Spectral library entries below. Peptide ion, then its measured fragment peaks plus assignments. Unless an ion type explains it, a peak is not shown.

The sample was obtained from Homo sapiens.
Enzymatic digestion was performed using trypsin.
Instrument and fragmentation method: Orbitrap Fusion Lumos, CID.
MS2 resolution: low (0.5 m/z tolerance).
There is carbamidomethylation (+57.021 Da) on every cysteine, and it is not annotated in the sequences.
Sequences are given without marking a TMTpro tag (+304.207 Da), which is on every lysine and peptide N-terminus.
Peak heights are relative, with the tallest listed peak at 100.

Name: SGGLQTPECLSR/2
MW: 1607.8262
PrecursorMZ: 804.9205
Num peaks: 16
392.35 40 b1
449.42 15 b2
506.37 24 b3
535.36 67 y4
619.30 45 b4
744.36 13 y6-NH3
747.47 59 b5
761.29 74 y6
762.30 18 y6 isotope
795.89 100 prec-H2O^2+
848.36 69 b6
862.55 43 y7
990.53 37 y8
1074.64 68 b8
1160.49 14 y10
1217.76 58 y11
Conf.: high

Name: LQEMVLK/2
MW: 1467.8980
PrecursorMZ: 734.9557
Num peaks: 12
418.30 20 b1
451.34 100 y1
452.35 36 y1 isotope
546.35 12 b2
564.40 27 y2
663.46 15 y3
675.47 19 b3
726.18 47 prec-H2O^2+
806.40 18 b4
905.57 40 b5
1018.64 42 b6
1051.56 27 y6
Conf.: high

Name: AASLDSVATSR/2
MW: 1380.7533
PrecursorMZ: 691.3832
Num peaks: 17
376.38 20 b1
434.42 5 y4
447.40 11 b2
534.32 8 b3
620.38 100 y6
621.38 6 y6 isotope
647.40 8 b4
682.47 68 prec-H2O^2+
735.32 6 y7
762.40 85 b5
849.52 8 b6
930.60 7 b7-H2O
935.59 18 y9
948.47 12 b7
1006.51 32 y10
1019.63 10 b8
1207.81 5 b10
Conf.: high

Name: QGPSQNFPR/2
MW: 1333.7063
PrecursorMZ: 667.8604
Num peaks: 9
433.36 35 b1
490.30 17 b2
646.48 13 a4
659.14 100 prec-H2O^2+
845.42 22 y7
902.43 48 y8
916.54 12 b6
1063.56 26 b7
1160.64 7 b8
Conf.: high